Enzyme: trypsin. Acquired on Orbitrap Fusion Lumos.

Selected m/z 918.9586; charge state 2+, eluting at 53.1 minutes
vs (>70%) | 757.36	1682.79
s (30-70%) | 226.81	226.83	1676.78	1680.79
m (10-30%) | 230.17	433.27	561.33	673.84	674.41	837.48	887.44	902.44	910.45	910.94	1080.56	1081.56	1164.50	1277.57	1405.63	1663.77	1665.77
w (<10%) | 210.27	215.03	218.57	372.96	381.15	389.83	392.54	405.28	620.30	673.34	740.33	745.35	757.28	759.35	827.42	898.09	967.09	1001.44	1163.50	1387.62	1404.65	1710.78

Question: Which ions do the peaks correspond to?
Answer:
y4: 620.30
y5: 757.36
y8: 1163.50
y10: 1404.65
b1: 433.27
b2: 561.33
b3: 674.41
b4: 837.48
b6: 1080.56
b8++: 673.34
y5-NH3: 740.33
y10-NH3: 1387.62
a1: 405.28
parent-NH3++: 910.45
int. QDH: 381.15
b6 13C: 1081.56

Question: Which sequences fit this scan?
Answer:
1. [TMTpro]-QQLYQDHQWMR (99%)

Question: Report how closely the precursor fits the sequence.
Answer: A theoretical m/z of 918.9604 puts the error at -1.9 ppm.

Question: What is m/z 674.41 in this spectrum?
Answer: The peak at m/z 674.41 belongs to b3, i.e. the first 3 residues (QQL), charge 1+.

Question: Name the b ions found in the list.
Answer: b1, b2, b3, b4, b6 and b8.

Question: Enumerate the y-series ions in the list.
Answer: y4, y5, y8 and y10.